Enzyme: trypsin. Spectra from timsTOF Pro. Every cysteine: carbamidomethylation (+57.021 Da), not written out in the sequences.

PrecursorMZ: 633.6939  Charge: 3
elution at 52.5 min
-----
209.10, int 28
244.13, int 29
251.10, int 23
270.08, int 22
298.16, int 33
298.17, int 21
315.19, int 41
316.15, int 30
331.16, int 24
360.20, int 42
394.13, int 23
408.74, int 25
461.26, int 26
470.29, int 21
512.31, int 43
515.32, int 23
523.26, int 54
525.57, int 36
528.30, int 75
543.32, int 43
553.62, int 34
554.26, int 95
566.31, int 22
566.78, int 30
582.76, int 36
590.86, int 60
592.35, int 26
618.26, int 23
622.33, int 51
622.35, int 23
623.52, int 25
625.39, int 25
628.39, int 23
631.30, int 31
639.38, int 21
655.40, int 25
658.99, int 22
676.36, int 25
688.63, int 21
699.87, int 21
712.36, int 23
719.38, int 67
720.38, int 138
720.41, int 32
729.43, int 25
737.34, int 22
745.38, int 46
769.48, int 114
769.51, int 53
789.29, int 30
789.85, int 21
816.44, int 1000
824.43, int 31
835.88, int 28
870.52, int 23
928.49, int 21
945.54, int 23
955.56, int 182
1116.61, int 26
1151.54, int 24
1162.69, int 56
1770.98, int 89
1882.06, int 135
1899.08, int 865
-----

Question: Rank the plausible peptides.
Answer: KN[Deamidated]SLVLLWKPPVYQGR
Estimated confidence: secure

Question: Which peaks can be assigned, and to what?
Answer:
y_3: 360.20
y_4: 523.26
y_5: 622.33
y_6: 719.38
y_7: 816.44
y_10(2+): 622.35
y_15: 1770.98
b_2: 244.13
b_3: 331.16
b_5: 543.32
b_7: 769.48
b_8: 955.56
b_10(2+): 590.86
b_11(2+): 639.38
b_10-18: 1162.69
a_5: 515.32
prec: 1899.08

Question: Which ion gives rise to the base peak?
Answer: The peak at m/z 816.44 comes from y_7, that is, the last 7 residues (PPVYQGR), charge 1+.

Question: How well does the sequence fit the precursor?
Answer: Computed m/z 633.6999, giving -9.4 ppm error.